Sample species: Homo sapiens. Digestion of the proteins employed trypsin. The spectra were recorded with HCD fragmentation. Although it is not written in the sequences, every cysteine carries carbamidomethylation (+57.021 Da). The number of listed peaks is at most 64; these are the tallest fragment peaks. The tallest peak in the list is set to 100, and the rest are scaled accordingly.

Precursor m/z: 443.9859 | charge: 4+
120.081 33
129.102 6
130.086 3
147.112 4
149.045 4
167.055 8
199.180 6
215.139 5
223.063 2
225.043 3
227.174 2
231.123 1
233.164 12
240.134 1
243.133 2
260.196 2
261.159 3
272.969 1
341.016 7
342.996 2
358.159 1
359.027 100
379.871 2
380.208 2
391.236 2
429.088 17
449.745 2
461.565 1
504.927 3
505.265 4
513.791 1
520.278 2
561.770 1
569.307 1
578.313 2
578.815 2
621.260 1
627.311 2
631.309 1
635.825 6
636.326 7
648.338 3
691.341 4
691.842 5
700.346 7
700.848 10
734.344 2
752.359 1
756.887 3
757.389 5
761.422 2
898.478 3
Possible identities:
1. FLLEDEKHIQEMLK [99%]
Modified residues: none
Calculated monoisotopic mass: 1771.9179 Da
Share of listed intensity explained: 45%
Protein: Gamma-tubulin complex component 6 (TUBGCP6, Q96RT7)
Position in protein: 794-807
Organism: Homo sapiens
Neutral mass: 1771.914 Da
Peak identities:
- immonium F, 120.081
- a2, 233.164
- y11^2+ 13C, 700.848
- y11^2+, 700.346
- y10^2+ 13C, 636.326
- y1-H2O, 129.102
- y10^2+, 635.825
- b11^2+, 691.842
- y12^2+ 13C, 757.389
- y12^3+ 13C, 505.265
- y1, 147.112
- y11-H2O^2+, 691.341
- y7, 898.478
- y12^2+, 756.887
- b2, 261.159
- y5, 648.338
- y1-NH3, 130.086
- y12^3+, 504.927
- y6, 761.422
- y2, 260.196
- y4, 520.278
- y9^2+ 13C, 578.815
- y9^2+, 578.313
- y3, 391.236
- y7^2+, 449.745
- y10-NH3^2+, 627.311
- y5-NH3, 631.309
- internal LED, 358.159
- y9-H2O^2+, 569.307
- y8^2+, 513.791
- b11^3+, 461.565